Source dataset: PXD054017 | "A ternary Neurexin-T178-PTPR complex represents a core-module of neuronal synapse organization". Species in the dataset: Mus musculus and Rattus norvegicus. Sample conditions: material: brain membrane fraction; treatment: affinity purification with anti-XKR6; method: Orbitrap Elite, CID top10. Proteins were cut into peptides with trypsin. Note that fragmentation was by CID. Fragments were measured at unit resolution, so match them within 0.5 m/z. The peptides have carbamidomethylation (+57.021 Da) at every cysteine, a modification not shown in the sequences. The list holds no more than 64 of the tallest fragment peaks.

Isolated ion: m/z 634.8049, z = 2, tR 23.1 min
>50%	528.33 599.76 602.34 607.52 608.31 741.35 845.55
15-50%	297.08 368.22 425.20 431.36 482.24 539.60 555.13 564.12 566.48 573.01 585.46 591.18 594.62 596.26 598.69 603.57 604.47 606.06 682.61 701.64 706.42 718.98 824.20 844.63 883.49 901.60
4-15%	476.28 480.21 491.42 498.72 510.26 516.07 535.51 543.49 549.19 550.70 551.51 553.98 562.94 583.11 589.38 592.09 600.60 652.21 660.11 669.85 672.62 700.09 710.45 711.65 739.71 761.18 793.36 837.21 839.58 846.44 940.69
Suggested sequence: [Formyl]-GGPGAGGSATPGAQR (prob. 0.85); none of these (prob. 0.15)
Modifications: formylation on the N-terminus | Precursor mass error: +3.7 ppm | Explained intensity: 23%
Labelled peaks: y5 = 528.33 | b10 = 741.35 | y13 2+ = 564.12 | b5 = 368.22 | b4 = 297.08 | y10 = 901.60 | b7 = 482.24 | y4 = 431.36 | b6 = 425.20